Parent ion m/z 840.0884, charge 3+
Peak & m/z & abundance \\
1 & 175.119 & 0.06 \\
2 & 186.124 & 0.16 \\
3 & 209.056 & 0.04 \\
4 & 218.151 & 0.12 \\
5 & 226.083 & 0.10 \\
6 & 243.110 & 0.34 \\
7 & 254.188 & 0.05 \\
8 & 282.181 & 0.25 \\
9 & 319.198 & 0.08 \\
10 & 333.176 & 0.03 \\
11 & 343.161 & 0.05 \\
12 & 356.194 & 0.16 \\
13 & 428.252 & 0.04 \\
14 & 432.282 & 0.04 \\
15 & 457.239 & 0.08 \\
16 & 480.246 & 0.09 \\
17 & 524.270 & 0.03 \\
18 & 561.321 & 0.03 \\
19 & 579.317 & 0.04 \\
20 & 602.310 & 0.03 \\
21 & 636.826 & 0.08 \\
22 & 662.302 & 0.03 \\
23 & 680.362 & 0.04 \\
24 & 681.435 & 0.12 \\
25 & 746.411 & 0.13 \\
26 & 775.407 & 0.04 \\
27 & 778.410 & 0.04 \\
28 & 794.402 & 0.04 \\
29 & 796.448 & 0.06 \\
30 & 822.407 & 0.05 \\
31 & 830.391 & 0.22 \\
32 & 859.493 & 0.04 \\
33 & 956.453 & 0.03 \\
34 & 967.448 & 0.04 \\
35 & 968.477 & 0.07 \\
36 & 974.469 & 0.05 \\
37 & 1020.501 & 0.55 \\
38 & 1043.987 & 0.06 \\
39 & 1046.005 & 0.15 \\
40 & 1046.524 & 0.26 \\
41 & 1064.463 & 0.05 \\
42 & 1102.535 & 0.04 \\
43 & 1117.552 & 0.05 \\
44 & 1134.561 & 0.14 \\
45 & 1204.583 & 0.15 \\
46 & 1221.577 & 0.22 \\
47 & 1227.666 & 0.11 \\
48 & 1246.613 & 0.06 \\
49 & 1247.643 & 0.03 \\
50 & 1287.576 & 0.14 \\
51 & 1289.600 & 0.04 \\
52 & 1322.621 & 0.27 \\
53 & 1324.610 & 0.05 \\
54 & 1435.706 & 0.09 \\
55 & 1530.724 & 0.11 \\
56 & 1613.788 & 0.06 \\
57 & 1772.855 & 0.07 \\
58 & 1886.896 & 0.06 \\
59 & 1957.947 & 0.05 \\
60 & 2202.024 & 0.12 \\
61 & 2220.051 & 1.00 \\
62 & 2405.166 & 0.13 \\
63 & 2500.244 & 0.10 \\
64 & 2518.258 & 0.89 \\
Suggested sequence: LK(cam)ETTERLEDEEEINAELTAK
P(correct): 0.65
Lower-ranked matches: (cam)-LKETTERLEDEEEINAELTAK, 0.20; something else, 0.15
Same sequence; the site is what is uncertain.
Neutral mass: 2517.243 Da
Peak annotations, assuming the first:
* 218.151 = y2
* 319.198 = y3
* 432.282 = y4
* 561.321 = y5
* 746.411 = y7
* 859.493 = y8
* 1246.613 = y11
* 1046.005 = y18(2+)
* 2220.051 = y19
* 2405.166 = y20
* 428.252 = b3
* 579.317 = b9(2+)
* 636.826 = b10(2+)
* 1530.724 = b12
* 830.391 = b13(2+)
* 1772.855 = b14
* 1886.896 = b15
* 1957.947 = b16
* 1043.987 = b17(2+)
* 2202.024 = y19-H2O
* 282.181 = b2-NH3
* 2518.258 = prec

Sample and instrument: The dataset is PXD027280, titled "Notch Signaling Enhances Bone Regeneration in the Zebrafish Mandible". Sample: Danio rerio. Experimental condition: material: regenerating mandible tissue. Enzymatic digestion was performed using trypsin. Spectra were acquired on Q Exactive HF. Multiply charged fragments may be listed at their singly charged m/z, since the data were charge-deconvoluted.